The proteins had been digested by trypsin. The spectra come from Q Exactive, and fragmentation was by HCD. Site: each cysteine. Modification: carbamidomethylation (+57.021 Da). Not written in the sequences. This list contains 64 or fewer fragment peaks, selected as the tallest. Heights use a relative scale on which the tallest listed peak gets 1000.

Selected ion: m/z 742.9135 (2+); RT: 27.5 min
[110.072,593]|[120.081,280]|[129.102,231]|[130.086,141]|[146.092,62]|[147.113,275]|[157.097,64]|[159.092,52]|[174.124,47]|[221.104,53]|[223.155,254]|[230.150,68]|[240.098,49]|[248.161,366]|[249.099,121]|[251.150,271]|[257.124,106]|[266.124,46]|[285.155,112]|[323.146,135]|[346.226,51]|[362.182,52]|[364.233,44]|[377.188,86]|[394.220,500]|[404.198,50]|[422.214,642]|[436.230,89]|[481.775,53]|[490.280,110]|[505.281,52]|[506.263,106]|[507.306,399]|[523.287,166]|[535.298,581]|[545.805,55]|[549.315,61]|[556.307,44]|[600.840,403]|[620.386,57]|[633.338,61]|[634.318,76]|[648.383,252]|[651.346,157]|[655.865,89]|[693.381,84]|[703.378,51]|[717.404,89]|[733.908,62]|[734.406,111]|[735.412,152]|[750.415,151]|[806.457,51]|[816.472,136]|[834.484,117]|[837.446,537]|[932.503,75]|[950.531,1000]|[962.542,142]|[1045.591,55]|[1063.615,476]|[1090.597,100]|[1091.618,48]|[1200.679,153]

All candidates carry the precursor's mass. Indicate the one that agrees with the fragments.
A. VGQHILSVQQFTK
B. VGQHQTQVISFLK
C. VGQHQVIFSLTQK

A. The b and y ion matches total 22 for A, 8 for B and 8 for C.

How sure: near certain, 99%
Matched peaks:
m/z 110.072: Imm-H
m/z 120.081: Imm-F
m/z 129.102: a2
m/z 130.086: y1-NH3
m/z 147.113: y1
m/z 157.097: b2
m/z 223.155: internal HI-CO
m/z 230.150: y2-H2O
m/z 248.161: y2
m/z 251.150: internal HI
m/z 257.124: internal QQ
m/z 266.124: internal QH
m/z 285.155: b3
m/z 323.146: internal GQH
m/z 364.233: internal HIL
m/z 394.220: a4
m/z 422.214: b4
m/z 436.230: internal GQHI
m/z 481.775: b9^2+
m/z 505.281: y4-H2O
m/z 506.263: y4-NH3
m/z 507.306: a5
m/z 523.287: y4
m/z 535.298: b5
m/z 545.805: b10^2+
m/z 600.840: y10^2+
m/z 620.386: a6
m/z 633.338: y5-H2O
m/z 634.318: y5-NH3
m/z 648.383: b6
m/z 651.346: y5
m/z 655.865: y11-H2O^2+
m/z 693.381: y12^2+
m/z 717.404: b7-H2O
m/z 733.908: p-H2O^2+
m/z 734.406: p-NH3^2+
m/z 735.412: b7
m/z 750.415: y6
m/z 816.472: b8-H2O
m/z 834.484: b8
m/z 837.446: y7
m/z 950.531: y8
m/z 962.542: b9
m/z 1063.615: y9
m/z 1090.597: b10
m/z 1200.679: y10